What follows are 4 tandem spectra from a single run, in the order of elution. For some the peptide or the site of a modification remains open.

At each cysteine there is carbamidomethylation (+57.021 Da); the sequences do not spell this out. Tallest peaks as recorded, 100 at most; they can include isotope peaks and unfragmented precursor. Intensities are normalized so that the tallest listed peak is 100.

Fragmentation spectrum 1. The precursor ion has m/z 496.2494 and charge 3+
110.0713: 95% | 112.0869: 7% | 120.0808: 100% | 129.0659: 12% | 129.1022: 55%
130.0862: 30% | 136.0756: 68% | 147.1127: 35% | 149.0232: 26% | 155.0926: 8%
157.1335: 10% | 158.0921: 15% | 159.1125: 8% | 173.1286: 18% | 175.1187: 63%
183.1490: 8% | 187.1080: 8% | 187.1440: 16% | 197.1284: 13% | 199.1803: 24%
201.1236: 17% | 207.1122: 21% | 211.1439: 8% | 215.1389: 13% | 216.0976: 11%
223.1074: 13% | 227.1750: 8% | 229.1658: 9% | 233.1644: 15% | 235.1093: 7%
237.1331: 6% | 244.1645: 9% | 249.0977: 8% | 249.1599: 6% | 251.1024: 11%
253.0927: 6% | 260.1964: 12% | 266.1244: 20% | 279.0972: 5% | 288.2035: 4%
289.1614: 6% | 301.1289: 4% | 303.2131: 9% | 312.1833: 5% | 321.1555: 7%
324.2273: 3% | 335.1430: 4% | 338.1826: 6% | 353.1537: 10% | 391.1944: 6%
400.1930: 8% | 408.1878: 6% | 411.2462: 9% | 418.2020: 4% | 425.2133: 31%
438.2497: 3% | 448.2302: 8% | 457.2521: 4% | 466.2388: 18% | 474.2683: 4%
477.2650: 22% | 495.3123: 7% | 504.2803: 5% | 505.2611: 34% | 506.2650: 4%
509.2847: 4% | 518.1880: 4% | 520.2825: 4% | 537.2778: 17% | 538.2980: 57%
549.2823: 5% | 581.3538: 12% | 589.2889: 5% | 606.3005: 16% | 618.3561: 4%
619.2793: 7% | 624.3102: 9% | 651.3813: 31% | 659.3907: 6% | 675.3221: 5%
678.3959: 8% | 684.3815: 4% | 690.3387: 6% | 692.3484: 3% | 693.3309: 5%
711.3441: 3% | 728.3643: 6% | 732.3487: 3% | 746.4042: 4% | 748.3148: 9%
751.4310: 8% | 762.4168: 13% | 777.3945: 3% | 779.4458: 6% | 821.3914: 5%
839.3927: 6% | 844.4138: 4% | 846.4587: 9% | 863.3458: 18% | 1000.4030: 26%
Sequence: FILLHDESNENR
Reliability: 0.85
Share of listed intensity explained: 27%; Organism: Schistosoma mansoni
Fragment annotation:
175.1187  y1
289.1614  y2
418.2020  y3
619.2793  y5
748.3148  y6
863.3458  y7
1000.4030  y8
158.0921  y1-NH3
400.1930  y3-H2O
233.1644  a2
110.0713  imm H
112.0869  imm R-NH3
120.0808  imm F

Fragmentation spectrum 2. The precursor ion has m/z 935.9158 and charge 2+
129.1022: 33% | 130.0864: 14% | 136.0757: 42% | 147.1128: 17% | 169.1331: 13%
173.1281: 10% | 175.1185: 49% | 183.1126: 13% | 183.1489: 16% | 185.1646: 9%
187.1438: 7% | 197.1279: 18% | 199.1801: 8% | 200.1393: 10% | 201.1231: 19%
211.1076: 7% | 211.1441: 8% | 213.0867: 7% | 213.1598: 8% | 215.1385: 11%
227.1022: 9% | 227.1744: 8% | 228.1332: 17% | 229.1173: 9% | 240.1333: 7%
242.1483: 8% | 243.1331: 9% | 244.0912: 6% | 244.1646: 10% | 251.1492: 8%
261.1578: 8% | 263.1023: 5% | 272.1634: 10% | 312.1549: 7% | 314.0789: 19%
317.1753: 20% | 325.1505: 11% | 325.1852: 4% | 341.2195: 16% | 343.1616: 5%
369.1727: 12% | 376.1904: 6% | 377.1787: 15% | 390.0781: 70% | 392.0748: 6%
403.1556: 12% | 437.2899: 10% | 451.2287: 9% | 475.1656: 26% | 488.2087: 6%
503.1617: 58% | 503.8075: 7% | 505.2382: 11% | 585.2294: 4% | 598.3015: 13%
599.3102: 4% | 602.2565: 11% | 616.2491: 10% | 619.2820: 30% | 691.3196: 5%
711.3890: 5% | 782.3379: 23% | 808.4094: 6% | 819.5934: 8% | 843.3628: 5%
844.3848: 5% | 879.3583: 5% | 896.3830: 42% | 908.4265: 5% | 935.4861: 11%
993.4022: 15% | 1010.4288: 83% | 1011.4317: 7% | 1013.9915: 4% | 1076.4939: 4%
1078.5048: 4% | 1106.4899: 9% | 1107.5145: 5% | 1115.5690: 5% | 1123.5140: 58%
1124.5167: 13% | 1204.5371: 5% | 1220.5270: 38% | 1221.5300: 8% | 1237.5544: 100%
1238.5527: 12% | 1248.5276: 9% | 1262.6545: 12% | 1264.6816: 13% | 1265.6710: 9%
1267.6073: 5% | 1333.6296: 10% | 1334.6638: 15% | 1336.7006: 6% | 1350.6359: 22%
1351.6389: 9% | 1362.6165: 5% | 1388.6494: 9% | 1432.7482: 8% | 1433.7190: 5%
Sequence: none found
A peptide near this m/z would explain some peaks: CDMLLNLNNYNQSDR (2+), giving y1 175.1185, y3 377.1787, y4 505.2382, y5 619.2820, y6 782.3379, y7 896.3830, y8 1010.4288, y9 1123.5140, y10 1237.5544, y11 1350.6359

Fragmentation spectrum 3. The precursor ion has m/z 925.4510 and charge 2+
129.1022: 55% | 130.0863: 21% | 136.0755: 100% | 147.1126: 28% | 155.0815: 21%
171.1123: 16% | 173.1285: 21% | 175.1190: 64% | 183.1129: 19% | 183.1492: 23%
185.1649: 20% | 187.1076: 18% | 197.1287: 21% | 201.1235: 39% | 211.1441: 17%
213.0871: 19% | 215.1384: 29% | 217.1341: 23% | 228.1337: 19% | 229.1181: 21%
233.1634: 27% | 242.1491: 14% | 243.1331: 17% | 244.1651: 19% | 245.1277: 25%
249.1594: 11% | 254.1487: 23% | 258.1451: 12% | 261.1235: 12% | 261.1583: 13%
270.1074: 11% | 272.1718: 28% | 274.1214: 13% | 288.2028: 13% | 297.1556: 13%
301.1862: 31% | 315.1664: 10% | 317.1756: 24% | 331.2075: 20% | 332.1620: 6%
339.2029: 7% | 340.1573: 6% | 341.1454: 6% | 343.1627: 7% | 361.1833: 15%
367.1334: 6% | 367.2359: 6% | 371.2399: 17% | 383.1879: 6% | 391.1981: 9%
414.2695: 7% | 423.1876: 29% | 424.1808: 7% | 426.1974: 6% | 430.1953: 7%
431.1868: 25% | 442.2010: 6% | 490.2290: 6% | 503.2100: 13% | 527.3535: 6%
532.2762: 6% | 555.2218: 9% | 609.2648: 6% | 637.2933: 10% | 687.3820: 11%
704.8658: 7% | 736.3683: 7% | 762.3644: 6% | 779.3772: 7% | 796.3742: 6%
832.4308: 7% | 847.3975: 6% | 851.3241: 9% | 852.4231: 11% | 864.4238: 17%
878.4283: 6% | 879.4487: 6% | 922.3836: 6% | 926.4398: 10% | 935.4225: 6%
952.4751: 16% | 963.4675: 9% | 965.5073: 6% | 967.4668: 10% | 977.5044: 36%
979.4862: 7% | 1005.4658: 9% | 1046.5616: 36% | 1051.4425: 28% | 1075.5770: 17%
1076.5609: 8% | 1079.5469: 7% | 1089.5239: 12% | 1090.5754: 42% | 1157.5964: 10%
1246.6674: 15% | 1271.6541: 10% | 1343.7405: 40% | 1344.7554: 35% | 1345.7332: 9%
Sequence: none found

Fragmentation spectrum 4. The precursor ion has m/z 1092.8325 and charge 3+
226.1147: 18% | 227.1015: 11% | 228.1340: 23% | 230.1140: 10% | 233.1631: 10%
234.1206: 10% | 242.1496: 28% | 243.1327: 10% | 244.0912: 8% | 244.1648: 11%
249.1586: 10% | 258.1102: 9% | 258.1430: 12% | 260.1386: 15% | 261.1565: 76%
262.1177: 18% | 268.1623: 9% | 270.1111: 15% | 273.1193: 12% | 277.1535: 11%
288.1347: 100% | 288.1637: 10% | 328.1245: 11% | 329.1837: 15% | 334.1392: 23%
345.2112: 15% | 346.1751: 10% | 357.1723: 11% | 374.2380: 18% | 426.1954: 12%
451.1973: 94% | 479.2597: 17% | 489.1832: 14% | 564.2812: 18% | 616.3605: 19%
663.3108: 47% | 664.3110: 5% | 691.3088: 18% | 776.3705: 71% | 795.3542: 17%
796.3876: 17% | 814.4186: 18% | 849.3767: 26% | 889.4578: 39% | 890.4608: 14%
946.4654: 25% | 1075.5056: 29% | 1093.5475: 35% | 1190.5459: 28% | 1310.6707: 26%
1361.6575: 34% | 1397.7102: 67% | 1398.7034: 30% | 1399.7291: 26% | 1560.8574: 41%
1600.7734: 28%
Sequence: TWYIQGTCATNSSGLFEGLDWLCQNLGGK
Reliability: 0.90
Share of listed intensity explained: 39%; Organism: Schistosoma mansoni
Fragment annotation:
261.1565  y3
374.2380  y4
776.3705  y7
889.4578  y8
1190.5459  y10
288.1347  b2
451.1973  b3
564.2812  b4
260.1386  a2
228.1340  int. LGG
258.1430  int. SGL
334.1392  int. FEG
890.4608  y8 13C

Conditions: Species of origin: Schistosoma mansoni. Sample details: material: male head; time: adult, 45 days after mouse infection; sex: male. Cleaved with trypsin.